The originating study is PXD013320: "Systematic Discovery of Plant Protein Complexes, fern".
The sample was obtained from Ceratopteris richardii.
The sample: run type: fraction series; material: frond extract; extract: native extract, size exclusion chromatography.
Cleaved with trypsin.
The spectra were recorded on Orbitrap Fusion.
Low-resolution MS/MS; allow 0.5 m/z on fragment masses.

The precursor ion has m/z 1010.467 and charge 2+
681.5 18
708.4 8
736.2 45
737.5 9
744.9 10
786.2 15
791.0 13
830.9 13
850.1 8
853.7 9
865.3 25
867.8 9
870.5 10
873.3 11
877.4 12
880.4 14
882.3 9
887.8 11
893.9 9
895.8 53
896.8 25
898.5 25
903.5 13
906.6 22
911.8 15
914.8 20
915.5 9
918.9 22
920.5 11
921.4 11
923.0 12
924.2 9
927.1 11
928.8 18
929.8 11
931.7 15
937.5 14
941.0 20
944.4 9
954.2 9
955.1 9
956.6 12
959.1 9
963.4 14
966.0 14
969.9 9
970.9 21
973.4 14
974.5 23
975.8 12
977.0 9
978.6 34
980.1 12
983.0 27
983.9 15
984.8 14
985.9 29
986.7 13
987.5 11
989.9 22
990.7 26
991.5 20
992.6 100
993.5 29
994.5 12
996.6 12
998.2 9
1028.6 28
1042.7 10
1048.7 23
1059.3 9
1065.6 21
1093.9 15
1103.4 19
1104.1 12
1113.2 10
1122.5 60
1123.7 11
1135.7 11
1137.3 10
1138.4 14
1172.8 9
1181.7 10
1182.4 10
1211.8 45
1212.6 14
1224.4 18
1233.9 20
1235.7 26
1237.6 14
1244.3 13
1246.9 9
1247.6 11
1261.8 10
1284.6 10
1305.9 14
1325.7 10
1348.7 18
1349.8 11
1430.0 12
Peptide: YDYTELLGSLEGNEGFGR
Est. probability: 0.90
Chemical formula: C89H130N22O32; Bond coverage: 6 of 17; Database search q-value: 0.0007; From protein: Alpha-1,4 glucan phosphorylase (KP509_11G073600, A0A8T2TR40); Position in protein: 881-898; Species: Ceratopteris richardii; Precursor neutral mass: 2018.919 Da
Peak assignments: y7 = 736.2, y9 = 978.6, y10 = 1065.6, y11 = 1122.5, y12 = 1235.7, y13 = 1348.7, b7 = 898.5, b9 = 1042.7, b11 = 1284.6, b7-18 = 880.4, b8-18 = 937.5, a7 = 870.5, y11 isotope = 1123.7, y13 isotope = 1349.8